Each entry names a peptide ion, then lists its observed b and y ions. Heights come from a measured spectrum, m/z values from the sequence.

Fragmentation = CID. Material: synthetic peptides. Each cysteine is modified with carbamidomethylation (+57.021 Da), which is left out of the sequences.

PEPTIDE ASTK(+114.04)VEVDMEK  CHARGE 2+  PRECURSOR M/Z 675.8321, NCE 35
-----
- mz = 260.12, abundance = 400, annotation = b3
- mz = 276.16, abundance = 600, annotation = y2
- mz = 311.15, abundance = 200, annotation = y5 2+
- mz = 375.67, abundance = 200, annotation = y6 2+
- mz = 407.20, abundance = 3000, annotation = y3
- mz = 415.22, abundance = 300, annotation = b7 2+
- mz = 425.20, abundance = 600, annotation = y7 2+
- mz = 472.74, abundance = 1100, annotation = b8 2+
- mz = 502.26, abundance = 1700, annotation = b4
- mz = 522.22, abundance = 4499, annotation = y4
- mz = 538.26, abundance = 900, annotation = b9 2+
- mz = 546.27, abundance = 3601, annotation = y8 2+
- mz = 596.80, abundance = 9999, annotation = y9 2+
- mz = 601.33, abundance = 8398, annotation = b5
- mz = 602.78, abundance = 2400, annotation = b10 2+
- mz = 621.29, abundance = 3300, annotation = y5
- mz = 640.31, abundance = 3601, annotation = y10 2+
- mz = 730.37, abundance = 1200, annotation = b6
- mz = 750.33, abundance = 7699, annotation = y6
- mz = 829.44, abundance = 2600, annotation = b7
- mz = 849.40, abundance = 6498, annotation = y7
- mz = 944.47, abundance = 1700, annotation = b8
- mz = 1075.51, abundance = 800, annotation = b9
- mz = 1091.54, abundance = 1500, annotation = y8
- mz = 1192.59, abundance = 200, annotation = y9
- mz = 1204.55, abundance = 1899, annotation = b10
-----

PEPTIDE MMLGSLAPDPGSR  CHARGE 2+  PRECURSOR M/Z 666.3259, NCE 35
-----
- mz = 263.09, abundance = 400, annotation = b2
- mz = 376.17, abundance = 300, annotation = b3
- mz = 416.23, abundance = 4599, annotation = y4
- mz = 433.19, abundance = 200, annotation = b4
- mz = 520.23, abundance = 400, annotation = b5
- mz = 531.25, abundance = 100, annotation = y5
- mz = 535.29, abundance = 1200, annotation = y11 2+
- mz = 600.81, abundance = 100, annotation = y12 2+
- mz = 628.30, abundance = 9999, annotation = y6
- mz = 633.31, abundance = 2199, annotation = b6
- mz = 699.34, abundance = 5297, annotation = y7
- mz = 704.35, abundance = 4299, annotation = b7
- mz = 812.43, abundance = 1400, annotation = y8
- mz = 899.46, abundance = 600, annotation = y9
- mz = 916.43, abundance = 2400, annotation = b9
- mz = 956.48, abundance = 1400, annotation = y10
- mz = 1069.56, abundance = 700, annotation = y11
- mz = 1070.50, abundance = 200, annotation = b11
-----

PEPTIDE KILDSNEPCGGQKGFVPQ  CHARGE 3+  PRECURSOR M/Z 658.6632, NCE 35
-----
- mz = 244.13, abundance = 1400, annotation = y2
- mz = 343.20, abundance = 100, annotation = y3
- mz = 529.25, abundance = 100, annotation = b9 2+
- mz = 586.27, abundance = 100, annotation = b11 2+
- mz = 587.79, abundance = 200, annotation = y11 2+
- mz = 650.30, abundance = 300, annotation = b12 2+
- mz = 800.41, abundance = 200, annotation = b7
- mz = 816.40, abundance = 600, annotation = b15 2+
- mz = 865.93, abundance = 9999, annotation = b16 2+
- mz = 866.90, abundance = 3000, annotation = y16 2+
- mz = 914.46, abundance = 500, annotation = b17 2+
- mz = 923.44, abundance = 100, annotation = y17 2+
-----